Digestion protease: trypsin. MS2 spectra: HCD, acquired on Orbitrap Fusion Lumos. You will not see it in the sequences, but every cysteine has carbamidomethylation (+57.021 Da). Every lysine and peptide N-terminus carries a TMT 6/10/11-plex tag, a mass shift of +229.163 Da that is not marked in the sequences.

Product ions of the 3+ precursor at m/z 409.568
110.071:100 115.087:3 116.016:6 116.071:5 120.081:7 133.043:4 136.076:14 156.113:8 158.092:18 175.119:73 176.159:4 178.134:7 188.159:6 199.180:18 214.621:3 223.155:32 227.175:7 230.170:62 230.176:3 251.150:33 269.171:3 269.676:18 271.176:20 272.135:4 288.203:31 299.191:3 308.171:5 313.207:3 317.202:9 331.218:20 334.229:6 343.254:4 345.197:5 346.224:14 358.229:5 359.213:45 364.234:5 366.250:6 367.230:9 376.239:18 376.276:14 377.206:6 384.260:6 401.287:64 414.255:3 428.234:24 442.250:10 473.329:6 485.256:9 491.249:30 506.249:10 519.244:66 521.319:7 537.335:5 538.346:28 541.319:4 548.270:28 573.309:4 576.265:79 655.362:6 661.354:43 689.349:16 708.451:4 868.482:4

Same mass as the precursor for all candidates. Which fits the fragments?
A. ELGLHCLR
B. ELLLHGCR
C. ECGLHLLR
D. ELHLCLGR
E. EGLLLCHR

Candidate C, ECGLHLLR.

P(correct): 99%
Fragment ions:
ion	m/z
imm. H	110.071
imm. C(cam)	133.043
y1-NH3	158.092
y1	175.119
int. LL-CO	199.180
int. LH-CO	223.155
int. LL	227.175
tag ion	230.170
int. LH	251.150
y4²⁺	269.676
y2-NH3	271.176
y2	288.203
int. GLH	308.171
a1	331.218
b1	359.213
int. LHL	364.234
y3-NH3	384.260
y3	401.287
a2	491.249
b2	519.244
y4-NH3	521.319
y4	538.346
a3	548.270
b3	576.265
a4	661.354
b4	689.349
y6	708.451
y7	868.482